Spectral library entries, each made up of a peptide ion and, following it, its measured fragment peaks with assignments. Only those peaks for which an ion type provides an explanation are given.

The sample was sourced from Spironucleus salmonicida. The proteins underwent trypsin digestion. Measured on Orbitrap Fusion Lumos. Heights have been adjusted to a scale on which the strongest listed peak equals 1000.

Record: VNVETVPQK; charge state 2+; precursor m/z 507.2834
#1 129.102;124 y1-H2O
#2 186.123;122 a2
#3 197.092;117 b2-NH3
#4 214.118;512 b2
#5 226.118;198 PQ internal
#6 229.117;48 VE internal
#7 275.170;36 y2
#8 313.186;47 b3
#9 354.213;73 y3-H2O
#10 372.223;1000 y3
#11 471.292;89 y4
#12 572.339;197 y5
#13 683.369;72 y6-H2O
#14 701.380;319 y6
#15 800.449;305 y7
#16 897.467;40 y8-NH3
#17 914.494;115 y8
Conf.: confident

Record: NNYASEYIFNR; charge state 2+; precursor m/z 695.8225
#1 136.075;182 imm. Y
#2 175.118;68 y1
#3 201.097;55 a2
#4 212.066;229 b2-NH3
#5 229.092;563 b2
#6 272.135;65 y2-NH3
#7 289.161;69 y2
#8 375.128;276 b3-NH3
#9 392.155;449 b3
#10 419.202;43 y3-NH3
#11 436.229;282 y3
#12 549.310;147 y4
#13 712.374;512 y5
#14 841.418;292 y6
#15 928.449;881 y7
#16 999.485;1000 y8
#17 1162.551;446 y9
Conf.: confident

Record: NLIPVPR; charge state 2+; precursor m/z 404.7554
#1 158.091;12 y1-NH3
#2 169.132;19 PV-CO internal
#3 175.118;37 y1
#4 197.127;21 PV internal
#5 200.138;382 a2
#6 228.133;194 b2
#7 234.649;33 y4²⁺
#8 255.144;131 y2-NH3
#9 272.170;119 y2
#10 323.206;26 b3-H2O
#11 324.190;31 b3-NH3
#12 341.216;116 b3
#13 371.238;14 y3
#14 451.264;17 y4-NH3
#15 468.290;1000 y4
#16 581.374;230 y5
Conf.: confident

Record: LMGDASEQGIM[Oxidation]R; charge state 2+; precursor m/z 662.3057
#1 217.136;853 a2
#2 245.130;242 b2
#3 304.095;207 MGD internal
#4 492.259;284 y4
#5 620.315;194 y5
#6 685.365;87 y6-CH4SO
#7 749.357;346 y6
#8 772.391;398 y7-CH4SO
#9 836.393;461 y7
#10 843.431;321 y8-CH4SO
#11 907.429;269 y8
#12 1015.476;895 y10-CH4SO
#13 1079.475;1000 y10
#14 1210.518;79 y11
Conf.: confident